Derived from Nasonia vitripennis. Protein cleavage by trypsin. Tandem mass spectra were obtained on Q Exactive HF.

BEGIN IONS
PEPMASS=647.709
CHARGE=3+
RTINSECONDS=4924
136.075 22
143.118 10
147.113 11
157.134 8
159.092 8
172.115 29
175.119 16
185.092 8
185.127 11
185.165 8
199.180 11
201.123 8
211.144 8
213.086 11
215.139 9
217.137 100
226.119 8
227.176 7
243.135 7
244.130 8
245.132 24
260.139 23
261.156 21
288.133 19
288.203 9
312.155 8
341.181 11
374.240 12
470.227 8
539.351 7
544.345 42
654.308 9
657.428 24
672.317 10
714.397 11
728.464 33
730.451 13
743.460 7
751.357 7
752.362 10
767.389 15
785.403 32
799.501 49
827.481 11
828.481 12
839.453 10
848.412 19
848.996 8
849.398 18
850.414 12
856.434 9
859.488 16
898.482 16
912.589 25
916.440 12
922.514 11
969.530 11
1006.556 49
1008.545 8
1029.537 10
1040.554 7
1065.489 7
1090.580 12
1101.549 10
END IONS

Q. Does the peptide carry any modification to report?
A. No.

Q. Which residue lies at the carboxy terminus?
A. Lysine, written K.

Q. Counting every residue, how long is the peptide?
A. 18 residues long.

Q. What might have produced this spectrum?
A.
1) MIPDKETTIIAAIGLLNK, high

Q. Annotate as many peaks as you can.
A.
217.137 a2
799.501 y8
544.345 y5
728.464 y7
912.589 y9
245.132 b2
657.428 y6
261.156 y2
374.240 y3
916.440 b8
147.113 y1
341.181 int PDK
1029.537 b9
672.317 int PDKETT
244.130 y2-NH3
848.996 y16²⁺
470.227 int PDKE